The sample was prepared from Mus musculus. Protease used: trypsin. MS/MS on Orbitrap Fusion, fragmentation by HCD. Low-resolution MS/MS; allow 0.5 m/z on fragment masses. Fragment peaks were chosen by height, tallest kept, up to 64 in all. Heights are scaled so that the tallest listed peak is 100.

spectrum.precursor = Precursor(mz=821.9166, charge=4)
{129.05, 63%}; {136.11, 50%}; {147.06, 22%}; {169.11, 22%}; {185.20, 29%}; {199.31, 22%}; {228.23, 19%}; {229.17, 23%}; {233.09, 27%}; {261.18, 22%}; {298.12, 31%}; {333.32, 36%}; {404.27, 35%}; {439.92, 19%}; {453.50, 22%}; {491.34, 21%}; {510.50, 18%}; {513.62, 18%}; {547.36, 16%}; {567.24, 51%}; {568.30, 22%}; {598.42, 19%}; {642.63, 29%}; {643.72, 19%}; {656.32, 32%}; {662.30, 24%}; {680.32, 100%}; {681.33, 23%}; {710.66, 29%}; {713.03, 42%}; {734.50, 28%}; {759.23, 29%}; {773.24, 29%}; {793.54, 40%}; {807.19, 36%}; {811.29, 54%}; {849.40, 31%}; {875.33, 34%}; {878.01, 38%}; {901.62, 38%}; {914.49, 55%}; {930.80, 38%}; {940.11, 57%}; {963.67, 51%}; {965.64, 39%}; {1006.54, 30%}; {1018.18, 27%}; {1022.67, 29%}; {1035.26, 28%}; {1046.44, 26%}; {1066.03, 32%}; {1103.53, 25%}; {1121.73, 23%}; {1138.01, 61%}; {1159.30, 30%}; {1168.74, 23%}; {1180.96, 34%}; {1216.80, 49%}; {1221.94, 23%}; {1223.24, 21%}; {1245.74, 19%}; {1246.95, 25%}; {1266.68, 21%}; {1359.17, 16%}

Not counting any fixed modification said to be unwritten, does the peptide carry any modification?
No modifications to list.

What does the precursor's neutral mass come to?
First m/z − 1.00728, then × 4: 3283.637 Da.

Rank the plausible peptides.
1. VKKPVIAAVNGYALGGGCELAMMCDIIYAGEK [0.99]

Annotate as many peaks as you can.
147.06	y1
333.32	y3
404.27	y4
567.24	y5
680.32	y6
793.54	y7
930.80	y18²⁺
228.23	b2
453.50	b4
656.32	b13²⁺
713.03	b14²⁺
914.49	b19²⁺
1006.54	b21²⁺
1138.01	b23²⁺
1246.95	b25²⁺
129.05	y1-H2O
662.30	y6-H2O
136.11	Y immonium
568.30	y5 isotope
681.33	y6 isotope